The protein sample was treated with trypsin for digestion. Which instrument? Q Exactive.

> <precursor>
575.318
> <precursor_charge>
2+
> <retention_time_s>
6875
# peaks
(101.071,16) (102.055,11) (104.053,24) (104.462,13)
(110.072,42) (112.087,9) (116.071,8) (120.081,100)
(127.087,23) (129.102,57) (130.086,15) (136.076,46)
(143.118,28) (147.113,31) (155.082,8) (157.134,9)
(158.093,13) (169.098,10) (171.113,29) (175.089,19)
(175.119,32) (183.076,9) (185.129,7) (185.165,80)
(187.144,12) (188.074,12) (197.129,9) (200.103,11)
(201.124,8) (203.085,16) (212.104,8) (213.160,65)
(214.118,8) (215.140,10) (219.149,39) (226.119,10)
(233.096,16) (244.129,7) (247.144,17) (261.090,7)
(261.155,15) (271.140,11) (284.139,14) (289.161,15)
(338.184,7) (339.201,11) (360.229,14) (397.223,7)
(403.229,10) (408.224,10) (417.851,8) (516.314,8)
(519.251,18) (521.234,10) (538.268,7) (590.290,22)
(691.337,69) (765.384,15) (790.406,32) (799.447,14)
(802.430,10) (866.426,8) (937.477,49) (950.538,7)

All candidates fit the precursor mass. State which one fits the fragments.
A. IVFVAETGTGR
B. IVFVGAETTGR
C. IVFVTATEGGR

Best fit: C
The counts of b and y ions that match are 6 for A, 7 for B and 9 for C.

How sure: 0.99
Matched peaks: 102.055 E immonium; 112.087 R-NH3 immonium; 120.081 F immonium; 158.093 y1-NH3+; 175.119 y1+; 185.165 a2+; 213.160 b2+; 289.161 y3+; 360.229 b3+; 519.251 y5+; 590.290 y6+; 691.337 y7+; 790.406 y8+; 937.477 y9+